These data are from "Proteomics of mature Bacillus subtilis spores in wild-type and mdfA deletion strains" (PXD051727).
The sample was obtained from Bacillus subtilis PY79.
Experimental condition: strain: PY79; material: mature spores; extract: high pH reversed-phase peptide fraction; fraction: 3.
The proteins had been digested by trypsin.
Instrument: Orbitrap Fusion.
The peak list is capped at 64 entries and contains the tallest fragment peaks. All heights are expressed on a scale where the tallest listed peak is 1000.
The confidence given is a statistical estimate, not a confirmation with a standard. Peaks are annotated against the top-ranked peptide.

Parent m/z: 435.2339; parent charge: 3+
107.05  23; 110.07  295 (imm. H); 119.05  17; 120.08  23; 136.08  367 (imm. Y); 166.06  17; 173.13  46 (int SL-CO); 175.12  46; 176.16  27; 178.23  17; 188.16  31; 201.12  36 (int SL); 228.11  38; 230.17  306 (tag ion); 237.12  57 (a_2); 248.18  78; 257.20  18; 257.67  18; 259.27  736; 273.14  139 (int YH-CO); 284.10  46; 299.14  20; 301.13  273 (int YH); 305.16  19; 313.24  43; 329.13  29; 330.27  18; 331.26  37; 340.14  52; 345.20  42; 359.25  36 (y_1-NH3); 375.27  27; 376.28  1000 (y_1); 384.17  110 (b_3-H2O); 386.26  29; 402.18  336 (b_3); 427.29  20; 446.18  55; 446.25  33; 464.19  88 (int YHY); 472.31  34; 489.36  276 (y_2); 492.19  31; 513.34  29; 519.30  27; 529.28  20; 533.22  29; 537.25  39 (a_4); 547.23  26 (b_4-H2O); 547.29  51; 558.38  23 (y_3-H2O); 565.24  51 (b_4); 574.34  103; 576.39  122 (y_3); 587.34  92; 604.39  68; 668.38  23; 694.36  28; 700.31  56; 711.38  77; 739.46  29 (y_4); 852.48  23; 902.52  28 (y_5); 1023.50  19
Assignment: TYHYYSLK[+229.1629]
Reliability: 99%
PTMs: a TMT 6/10/11-plex tag on K8
Elemental formula: C60[13C]4H91N12[15N]O16
Calculated mass: 1302.6811 Da
Error: -1.0 ppm
Share of listed intensity explained: 62%
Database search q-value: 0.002
Source protein: Aconitate hydratase A (citB, P09339)
Position in protein: 25-32
Species: Bacillus subtilis
Neutral mass: 1302.680 Da
Order not fixed by the main ion series: T1-H3